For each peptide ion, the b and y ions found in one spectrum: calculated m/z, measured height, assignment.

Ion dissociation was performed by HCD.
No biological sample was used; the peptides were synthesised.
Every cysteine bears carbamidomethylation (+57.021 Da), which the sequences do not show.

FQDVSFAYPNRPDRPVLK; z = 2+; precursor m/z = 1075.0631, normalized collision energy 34
147.113 10.5 = y1
260.197 13.2 = y2
276.134 34.0 = b2
391.161 56.2 = b3
456.318 18.7 = y4
490.230 6.7 = b4
612.419 100.0 = y5
824.499 20.4 = y7
830.452 6.8 = y14^2
847.408 8.1 = b14^2
879.986 25.3 = y15^2
1537.707 38.9 = b13

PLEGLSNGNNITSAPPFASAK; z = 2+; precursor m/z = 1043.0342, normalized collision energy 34
147.113 23.5 = y1
211.144 17.2 = b2
218.150 10.9 = y2
397.208 11.2 = b4
620.340 14.8 = y6
717.393 100.0 = y7
788.430 15.8 = y8
875.462 15.9 = y9
976.510 39.1 = y10
1203.637 13.2 = y12
1297.638 9.6 = b13

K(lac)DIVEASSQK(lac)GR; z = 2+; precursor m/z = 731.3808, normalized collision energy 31
175.119 8.2 = y1
232.140 9.5 = y2
316.150 85.1 = b2
429.234 96.2 = b3
432.257 7.8 = y3
517.267 0.4 = y9^2
528.303 15.0 = b4
560.315 7.0 = y4
647.347 23.1 = y5
657.345 3.1 = b5
728.383 2.1 = b6
734.379 41.2 = y6
805.416 62.2 = y7
815.415 0.8 = b7
934.459 100.0 = y8
1030.505 0.6 = b9
1033.527 68.1 = y9
1146.611 23.3 = y10
1261.638 13.2 = y11

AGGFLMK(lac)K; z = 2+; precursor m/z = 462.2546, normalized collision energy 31
129.066 69.7 = b2
147.113 31.3 = y1
186.087 42.2 = b3
296.180 6.9 = y4^2
333.156 19.4 = b4
347.229 82.2 = y2
369.715 9.0 = y5^2
426.736 1.1 = y7^2
446.240 8.7 = b5
478.269 97.3 = y3
577.280 1.5 = b6
591.353 100.0 = y4
738.422 18.0 = y5
777.396 2.1 = b7
795.443 36.6 = y6
852.465 49.6 = y7

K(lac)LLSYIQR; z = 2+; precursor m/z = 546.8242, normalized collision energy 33
175.119 7.3 = y1
303.178 4.2 = y2
314.207 17.6 = b2
390.224 0.1 = y6^2
416.262 5.1 = y3
427.292 10.5 = b3
514.324 0.8 = b4
579.325 10.5 = y4
666.357 44.6 = y5
677.387 0.3 = b5
779.441 100.0 = y6
892.525 26.5 = y7

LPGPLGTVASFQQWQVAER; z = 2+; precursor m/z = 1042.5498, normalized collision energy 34
175.119 47.7 = y1
211.144 25.6 = b2
268.166 20.0 = b3
365.218 33.8 = b4
375.199 25.0 = y3
474.267 15.1 = y4
535.324 5.6 = b6
602.326 19.7 = y5
788.405 25.2 = y6
908.971 12.5 = y16^2
916.464 21.2 = y7
986.008 27.6 = y18^2
1044.522 24.3 = y8
1191.591 23.8 = y9
1278.623 85.5 = y10
1349.660 100.0 = y11
1448.728 51.2 = y12
1549.776 30.4 = y13
1606.797 51.1 = y14
1719.881 11.4 = y15
1873.956 25.7 = y17

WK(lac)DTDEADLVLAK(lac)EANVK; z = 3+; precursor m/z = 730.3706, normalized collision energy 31
147.113 41.9 = y1
216.134 1.9 = y4^2
246.181 10.4 = y2
359.656 3.7 = b5^2
360.224 30.0 = y3
380.714 6.3 = y6^2
387.203 27.1 = b2
416.232 7.2 = y7^2
424.177 17.2 = b6^2
431.261 29.4 = y4
459.696 17.1 = b7^2
472.774 6.3 = y8^2
502.230 6.7 = b3
517.209 9.1 = b8^2
522.308 2.8 = y9^2
560.304 31.1 = y5
573.751 12.7 = b9^2
603.277 3.9 = b4
623.285 11.8 = b10^2
718.304 13.0 = b5
736.404 0.5 = y13^2
760.420 55.4 = y6
815.404 6.4 = b13^2
831.457 71.9 = y7
847.347 30.3 = b6
918.384 8.5 = b7
944.541 100.0 = y8
1033.411 98.2 = b8
1043.609 17.2 = y9
1146.495 24.5 = b9
1156.694 4.0 = y10
1271.721 0.3 = y11
1358.647 1.2 = b11
1429.685 3.0 = b12